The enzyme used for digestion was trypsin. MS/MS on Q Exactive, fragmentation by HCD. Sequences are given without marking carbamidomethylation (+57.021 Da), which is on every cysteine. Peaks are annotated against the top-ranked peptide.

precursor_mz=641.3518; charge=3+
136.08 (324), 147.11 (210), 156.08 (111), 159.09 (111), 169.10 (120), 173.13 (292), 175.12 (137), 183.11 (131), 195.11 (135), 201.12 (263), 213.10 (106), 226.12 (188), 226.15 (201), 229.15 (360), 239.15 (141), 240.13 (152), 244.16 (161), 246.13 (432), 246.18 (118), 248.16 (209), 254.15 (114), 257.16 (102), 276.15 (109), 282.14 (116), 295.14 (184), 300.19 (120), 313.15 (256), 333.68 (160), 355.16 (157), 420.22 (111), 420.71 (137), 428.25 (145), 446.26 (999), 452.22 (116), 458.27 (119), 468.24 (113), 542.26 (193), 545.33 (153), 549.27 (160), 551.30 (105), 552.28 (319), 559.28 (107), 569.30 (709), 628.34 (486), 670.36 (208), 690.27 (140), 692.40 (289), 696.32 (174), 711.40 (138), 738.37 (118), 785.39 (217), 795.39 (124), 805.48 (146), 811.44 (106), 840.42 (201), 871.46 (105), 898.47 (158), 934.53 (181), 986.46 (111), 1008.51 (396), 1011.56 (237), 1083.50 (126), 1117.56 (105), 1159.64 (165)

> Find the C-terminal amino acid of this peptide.
K (lysine).

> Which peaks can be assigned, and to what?
ion	m/z
y1 +K	147.11
y2 +T	248.16
y4 +PT	446.26
y5 +V	545.33
y6 +F	692.40
y7 +I	805.48
y8 +E	934.53
y10 +PQ	1159.64
b2 +KQ	257.16
b5 +PSQ	569.30
b6^2 +P	333.68
b10	1117.56
b10^2	559.28
y4-H2O	428.25
b2-H2O	239.15
b2-NH3	240.13
b3-NH3^2	169.10
b5-H2O	551.30
b5-NH3	552.28
b5-H2O^2	276.15
internal QPS-H2O	295.14
internal QPS	313.15
internal PQE	355.16
internal QPPP	420.22
internal PPQE	452.22
internal PQEI	468.24
internal PPPQE	549.27

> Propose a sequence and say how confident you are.
KQPSQPPPQEIFVPTTK [0.99]

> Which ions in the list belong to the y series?
y1, y2, y4, y5, y6, y7, y8 and y10.